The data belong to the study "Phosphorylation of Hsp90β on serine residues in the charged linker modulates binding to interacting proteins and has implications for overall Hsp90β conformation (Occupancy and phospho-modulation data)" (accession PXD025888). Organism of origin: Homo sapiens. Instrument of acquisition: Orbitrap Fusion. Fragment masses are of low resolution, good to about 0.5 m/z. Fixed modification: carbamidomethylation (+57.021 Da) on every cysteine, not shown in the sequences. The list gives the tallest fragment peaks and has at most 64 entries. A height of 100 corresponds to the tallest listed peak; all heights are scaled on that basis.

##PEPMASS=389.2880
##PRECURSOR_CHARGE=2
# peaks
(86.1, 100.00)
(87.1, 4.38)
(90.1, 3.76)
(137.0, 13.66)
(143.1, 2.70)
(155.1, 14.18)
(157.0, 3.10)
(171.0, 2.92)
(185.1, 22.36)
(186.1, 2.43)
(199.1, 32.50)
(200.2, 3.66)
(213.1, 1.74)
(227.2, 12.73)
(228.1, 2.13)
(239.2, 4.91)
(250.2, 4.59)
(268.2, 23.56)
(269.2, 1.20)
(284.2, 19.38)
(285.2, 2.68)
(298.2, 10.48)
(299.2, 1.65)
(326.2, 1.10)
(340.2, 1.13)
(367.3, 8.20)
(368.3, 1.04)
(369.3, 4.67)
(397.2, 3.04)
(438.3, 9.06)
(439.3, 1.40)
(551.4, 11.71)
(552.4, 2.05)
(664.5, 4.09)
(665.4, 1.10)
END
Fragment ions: 155.1 y(1) | 268.2 y(2) | 367.3 y(3) | 438.3 y(4) | 551.4 y(5) | 664.5 y(6) | 227.2 b(2) | 137.0 y(1)-H2O | 250.2 y(2)-H2O | 199.1 a(2) | 368.3 y(3) iso1 | 439.3 y(4) iso1 | 552.4 y(5) iso1 | 665.4 y(6) iso1
Candidate: LLLAVLK[+8.0142], probability 98%
PTMs: a heavy SILAC label on K7 | Precursor error: -0.1 ppm | Matched intensity: 41% | Bond coverage: 6 of 6 | Stretches of unproven order: none